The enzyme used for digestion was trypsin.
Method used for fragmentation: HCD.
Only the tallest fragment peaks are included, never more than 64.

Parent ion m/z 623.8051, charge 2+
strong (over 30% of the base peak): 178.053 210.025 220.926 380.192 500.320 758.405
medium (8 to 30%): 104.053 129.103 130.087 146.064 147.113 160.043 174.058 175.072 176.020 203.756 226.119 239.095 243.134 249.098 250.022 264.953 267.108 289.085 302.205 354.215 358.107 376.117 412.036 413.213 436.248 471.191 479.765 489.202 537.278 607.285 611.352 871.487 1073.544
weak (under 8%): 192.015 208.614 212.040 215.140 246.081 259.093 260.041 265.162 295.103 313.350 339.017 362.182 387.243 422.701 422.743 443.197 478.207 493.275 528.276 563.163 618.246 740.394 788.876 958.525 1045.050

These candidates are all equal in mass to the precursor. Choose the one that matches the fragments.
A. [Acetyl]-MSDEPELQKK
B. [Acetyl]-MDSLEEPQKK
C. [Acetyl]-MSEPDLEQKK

Choice B ([Acetyl]-MDSLEEPQKK).

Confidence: 99%
Explained peaks:
Imm-M	104.053
y(1)-H2O	129.103
y(1)-NH3	130.087
a(1)	146.064
y(1)	147.113
b(1)	174.058
b(2)	289.085
int PQK	354.215
b(3)-H2O	358.107
b(3)	376.117
y(7)++	436.248
b(4)-H2O	471.191
y(8)++	479.765
b(4)	489.202
y(4)	500.320
y(9)-H2O++	528.276
y(9)++	537.278
y(5)-H2O	611.352
b(5)	618.246
y(6)-H2O	740.394
y(6)	758.405
y(7)	871.487
y(8)	958.525
y(9)	1073.544